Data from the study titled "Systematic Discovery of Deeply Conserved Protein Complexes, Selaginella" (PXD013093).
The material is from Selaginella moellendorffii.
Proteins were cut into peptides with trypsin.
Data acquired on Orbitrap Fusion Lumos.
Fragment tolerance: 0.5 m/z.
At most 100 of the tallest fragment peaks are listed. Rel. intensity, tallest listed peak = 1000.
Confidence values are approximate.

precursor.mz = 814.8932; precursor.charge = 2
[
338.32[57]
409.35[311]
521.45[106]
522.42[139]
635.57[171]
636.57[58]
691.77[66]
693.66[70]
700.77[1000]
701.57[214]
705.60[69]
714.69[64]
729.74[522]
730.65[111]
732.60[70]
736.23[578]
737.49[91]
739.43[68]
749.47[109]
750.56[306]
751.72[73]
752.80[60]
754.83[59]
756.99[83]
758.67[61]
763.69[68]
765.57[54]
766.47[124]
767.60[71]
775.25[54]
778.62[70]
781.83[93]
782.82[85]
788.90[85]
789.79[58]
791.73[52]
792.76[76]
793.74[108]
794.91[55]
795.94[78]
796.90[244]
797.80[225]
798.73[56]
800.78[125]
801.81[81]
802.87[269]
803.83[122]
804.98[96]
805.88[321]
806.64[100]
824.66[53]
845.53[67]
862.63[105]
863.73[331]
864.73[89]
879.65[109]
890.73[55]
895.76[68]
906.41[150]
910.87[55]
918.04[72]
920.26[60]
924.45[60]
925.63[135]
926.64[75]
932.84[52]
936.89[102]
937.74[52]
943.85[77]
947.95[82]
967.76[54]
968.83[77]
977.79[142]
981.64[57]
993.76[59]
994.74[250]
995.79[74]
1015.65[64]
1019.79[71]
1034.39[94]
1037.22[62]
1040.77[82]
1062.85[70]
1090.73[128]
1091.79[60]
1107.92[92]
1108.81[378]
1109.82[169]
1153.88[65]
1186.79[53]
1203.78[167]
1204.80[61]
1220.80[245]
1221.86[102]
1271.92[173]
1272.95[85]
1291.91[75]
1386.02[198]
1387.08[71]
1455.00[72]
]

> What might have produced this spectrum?
NENYNMLDLIAYR
Confidence: 99%

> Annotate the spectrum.
1108.81 is y9, 863.73 is y7, 805.88 is parent-H2O(2+), 409.35 is y3, 750.56 is y6, 994.74 is y8 or b8, 1220.80 is b10, 1386.02 is y11, 1271.92 is y10, 635.57 is y5 or b5, 1109.82 is y9 isotope, 1203.78 is b10-NH3, 522.42 is y4, 1090.73 is b9-NH3 or y9-H2O, 766.47 is b6, 879.65 is b7, 749.47 is b6-NH3, 521.45 is b4, 862.63 is b7-NH3, 1221.86 is b10 isotope, 864.73 is y7 isotope, 1272.95 is y10 isotope, 1291.91 is b11, 751.72 is y6 isotope, 1455.00 is b12, 767.60 is b6 isotope, 1387.08 is y11 isotope, 732.60 is y6-H2O, 693.66 is y11(2+), 1204.80 is b10-NH3 isotope, 338.32 is y2

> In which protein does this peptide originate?
glutamine--tRNA ligase (SELMODRAFT_168502, D8R589), residues 403 to 415 (shared; other genes: 1).